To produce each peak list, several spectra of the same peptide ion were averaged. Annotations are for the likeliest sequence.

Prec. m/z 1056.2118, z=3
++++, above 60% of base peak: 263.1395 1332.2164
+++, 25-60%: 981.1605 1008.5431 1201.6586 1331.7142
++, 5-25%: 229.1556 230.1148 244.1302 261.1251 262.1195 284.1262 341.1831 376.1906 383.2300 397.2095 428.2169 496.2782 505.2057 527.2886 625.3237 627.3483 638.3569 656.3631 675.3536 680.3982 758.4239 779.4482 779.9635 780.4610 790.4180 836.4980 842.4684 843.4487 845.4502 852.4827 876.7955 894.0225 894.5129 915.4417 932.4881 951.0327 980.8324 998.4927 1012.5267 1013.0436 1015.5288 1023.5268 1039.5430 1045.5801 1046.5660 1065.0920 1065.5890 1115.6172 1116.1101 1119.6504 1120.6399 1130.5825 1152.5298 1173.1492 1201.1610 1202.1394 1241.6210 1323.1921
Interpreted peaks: y13-H2O 1331.7142, y27^3 M+1 981.1605, b15-H2O^2 843.4487, y11 1119.6504, b15^2 852.4827, y13^2 675.3536, y27^3 980.8324, b18-H2O^2 1015.5288, y11 M+1 1120.6399, y10-NH3 1045.5801, y20^2 1130.5825, y10-NH3 M+1 1046.5660, y17-NH3^2 915.4417
Suggested sequence: ILPPDINSGLYHFHVNDDGEIVYGIGAIK, probability 0.60

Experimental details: Origin (species): Escherichia coli. Fragmentation was done with HCD.